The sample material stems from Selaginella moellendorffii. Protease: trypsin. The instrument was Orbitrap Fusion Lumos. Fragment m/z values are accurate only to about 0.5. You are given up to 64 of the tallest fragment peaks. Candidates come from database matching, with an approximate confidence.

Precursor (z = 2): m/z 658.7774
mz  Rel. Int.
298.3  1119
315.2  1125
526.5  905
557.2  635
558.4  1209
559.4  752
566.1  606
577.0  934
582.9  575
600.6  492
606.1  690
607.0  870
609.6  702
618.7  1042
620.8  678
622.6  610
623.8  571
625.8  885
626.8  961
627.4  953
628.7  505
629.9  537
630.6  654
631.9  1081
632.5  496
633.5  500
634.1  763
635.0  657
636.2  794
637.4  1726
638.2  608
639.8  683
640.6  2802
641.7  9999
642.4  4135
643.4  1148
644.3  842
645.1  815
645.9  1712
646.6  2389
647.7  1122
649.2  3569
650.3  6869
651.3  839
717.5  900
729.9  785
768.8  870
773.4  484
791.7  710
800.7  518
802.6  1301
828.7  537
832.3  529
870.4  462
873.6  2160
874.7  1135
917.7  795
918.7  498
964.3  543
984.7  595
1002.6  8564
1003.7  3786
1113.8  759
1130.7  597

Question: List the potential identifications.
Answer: WQEAM[Oxidation]ESYEK [99%]

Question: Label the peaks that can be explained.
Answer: y4 526.5; y6 +M[Oxidation]E 802.6; y7 +A 873.6; y8 +E 1002.6; y9 +Q 1130.7; y9++ 566.1; b2 +WQ 315.2; b6 791.7; y5-H2O 637.4; y8-H2O 984.7; b2-NH3 298.3; b6-H2O 773.4; y5-H2O isotope 638.2; y7 isotope 874.7; y8 isotope 1003.7

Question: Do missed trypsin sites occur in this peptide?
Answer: None.